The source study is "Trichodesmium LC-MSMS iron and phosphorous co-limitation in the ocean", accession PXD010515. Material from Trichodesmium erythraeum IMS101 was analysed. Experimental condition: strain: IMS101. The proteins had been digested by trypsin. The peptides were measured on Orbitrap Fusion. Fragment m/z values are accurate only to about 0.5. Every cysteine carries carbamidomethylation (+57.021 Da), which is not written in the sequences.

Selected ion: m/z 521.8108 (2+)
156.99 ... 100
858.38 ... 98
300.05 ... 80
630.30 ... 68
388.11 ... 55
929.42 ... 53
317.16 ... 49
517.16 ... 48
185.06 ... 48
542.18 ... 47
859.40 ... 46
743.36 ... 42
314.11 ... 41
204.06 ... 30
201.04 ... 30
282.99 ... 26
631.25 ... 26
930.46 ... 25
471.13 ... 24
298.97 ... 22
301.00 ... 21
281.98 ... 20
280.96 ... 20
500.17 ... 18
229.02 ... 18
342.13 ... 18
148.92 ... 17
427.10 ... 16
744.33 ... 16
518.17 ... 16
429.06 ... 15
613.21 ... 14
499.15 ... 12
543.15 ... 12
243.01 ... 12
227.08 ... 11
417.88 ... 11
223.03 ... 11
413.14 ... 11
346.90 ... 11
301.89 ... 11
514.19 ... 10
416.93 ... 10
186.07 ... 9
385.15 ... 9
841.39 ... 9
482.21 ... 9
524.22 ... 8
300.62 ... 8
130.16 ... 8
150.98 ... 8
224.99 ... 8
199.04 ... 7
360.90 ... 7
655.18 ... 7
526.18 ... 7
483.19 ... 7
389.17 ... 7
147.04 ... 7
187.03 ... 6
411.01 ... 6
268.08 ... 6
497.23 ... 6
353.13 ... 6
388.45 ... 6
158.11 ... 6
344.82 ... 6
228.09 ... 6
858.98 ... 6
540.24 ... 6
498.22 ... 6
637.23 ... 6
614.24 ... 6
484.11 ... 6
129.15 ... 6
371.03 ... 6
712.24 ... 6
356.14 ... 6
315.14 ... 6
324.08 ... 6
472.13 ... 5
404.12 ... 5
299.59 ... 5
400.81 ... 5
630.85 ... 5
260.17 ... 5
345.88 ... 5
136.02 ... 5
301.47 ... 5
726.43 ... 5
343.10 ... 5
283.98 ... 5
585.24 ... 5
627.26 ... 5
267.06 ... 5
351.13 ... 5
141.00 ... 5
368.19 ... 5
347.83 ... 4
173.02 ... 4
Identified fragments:
y1 +K 147.04
y2 +G 204.06
y3 +L 317.16
y4 +A 388.11
y5 +E 517.16
y6 +L 630.30
y7 +L 743.36
y8 +D 858.38
y9 +A 929.42
b2 +LA 185.06
b3 +D 300.05
b4 +L 413.14
b5 +L 526.18
b6 +E 655.18
y5-H2O 499.15
y5-NH3 500.17
y6-NH3 613.21
y8-NH3 841.39
b3-H2O 281.98
b6-H2O 637.23
a2 156.99
a4 385.15
a6 627.26
y5 iso1 518.17
y6-NH3 iso1 614.24
y7 iso1 744.33
y9 iso1 930.46
Peptide call: LADLLEALGK
Confidence: 99%
PTMs: none | Molecular formula: C47H83N11O15 | Calculated mass: 1041.6070 Da | Precursor mass error: +0.0 ppm | Share of listed intensity explained: 52% | Cleavages seen: 9 of 9 | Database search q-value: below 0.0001 | Source protein: Ribosomal protein uS12 methylthiotransferase RimO (rimO, Q10Y85) | Location: 213-222 | Species: Trichodesmium erythraeum | Precursor neutral mass: 1041.607 Da | Order not fixed by the main ion series: none